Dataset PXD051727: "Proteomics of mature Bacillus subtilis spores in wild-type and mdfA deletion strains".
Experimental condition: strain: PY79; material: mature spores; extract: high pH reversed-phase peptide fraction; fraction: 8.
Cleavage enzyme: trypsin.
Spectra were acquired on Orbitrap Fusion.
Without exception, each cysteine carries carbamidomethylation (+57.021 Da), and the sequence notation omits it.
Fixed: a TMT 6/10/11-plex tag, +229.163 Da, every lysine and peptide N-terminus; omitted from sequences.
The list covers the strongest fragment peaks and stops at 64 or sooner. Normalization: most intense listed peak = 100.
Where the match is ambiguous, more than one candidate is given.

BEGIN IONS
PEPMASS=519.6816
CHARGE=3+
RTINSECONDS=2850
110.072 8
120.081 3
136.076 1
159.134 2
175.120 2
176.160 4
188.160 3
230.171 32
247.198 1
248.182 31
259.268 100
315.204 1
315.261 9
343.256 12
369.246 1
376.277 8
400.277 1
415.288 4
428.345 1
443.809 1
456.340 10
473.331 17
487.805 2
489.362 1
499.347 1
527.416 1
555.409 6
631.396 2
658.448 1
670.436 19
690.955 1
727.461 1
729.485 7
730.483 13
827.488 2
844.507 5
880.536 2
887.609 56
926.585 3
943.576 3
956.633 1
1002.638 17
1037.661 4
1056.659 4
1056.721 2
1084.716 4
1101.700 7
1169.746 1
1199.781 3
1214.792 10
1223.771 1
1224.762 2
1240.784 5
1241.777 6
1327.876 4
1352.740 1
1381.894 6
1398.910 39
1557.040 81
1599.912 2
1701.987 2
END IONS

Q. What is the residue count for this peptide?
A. It contains 8 residues.

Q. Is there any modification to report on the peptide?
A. Yes, it has deamidation on N4.

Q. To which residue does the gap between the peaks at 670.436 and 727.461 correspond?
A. Delta = 57.025; match: glycine (G) (residue mass 57.021).

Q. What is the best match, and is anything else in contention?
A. ILVN[+0.9840]GKPK - 0.99

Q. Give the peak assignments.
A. precursor = 1557.04 | y4 = 887.61 | whole tag = 230.17 | b4 = 670.44 | y2 = 473.33 | y5 = 1002.64 | b1 = 343.26 | y7 = 1214.79 | b2 = 456.34 | a1 = 315.26 | y1 = 376.28 | y6 = 1101.70 | b3 = 555.41 | b6 = 1084.72 | a6 = 1056.72 | a3 = 527.42 | a2 = 428.35 | b5 = 727.46

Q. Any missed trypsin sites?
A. Missed cleavages: none.

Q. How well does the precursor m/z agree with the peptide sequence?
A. -2.6 ppm, based on a calculated m/z of 519.6829.